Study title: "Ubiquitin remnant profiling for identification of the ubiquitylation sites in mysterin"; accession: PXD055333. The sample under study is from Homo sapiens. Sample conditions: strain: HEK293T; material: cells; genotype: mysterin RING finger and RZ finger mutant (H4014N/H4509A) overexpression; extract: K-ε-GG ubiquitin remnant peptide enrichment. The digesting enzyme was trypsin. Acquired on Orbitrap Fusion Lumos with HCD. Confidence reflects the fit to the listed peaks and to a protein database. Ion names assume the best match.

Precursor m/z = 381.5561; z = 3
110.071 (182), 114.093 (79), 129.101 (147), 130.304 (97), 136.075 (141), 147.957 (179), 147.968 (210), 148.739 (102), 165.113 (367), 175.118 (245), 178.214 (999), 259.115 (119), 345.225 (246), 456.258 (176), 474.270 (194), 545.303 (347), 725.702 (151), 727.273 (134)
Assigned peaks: y1 +R = 175.12, y3 +LG = 345.23, y4 +E = 474.27, y5 +A = 545.30, b7++ = 456.26
Matches: {"EK(+114.04)LIAELGR": 0.99}
Monoisotopic mass: 1141.6455 Da
Error: +0.8 ppm
Share of listed intensity explained: 29%
Cleavages seen: 5 of 8
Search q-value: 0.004
Protein match: Centrosomal protein of 290 kDa (CEP290, O15078)
Species: Homo sapiens
Measured neutral mass: 1141.646 Da
Residues whose order the peaks leave open: E1-I4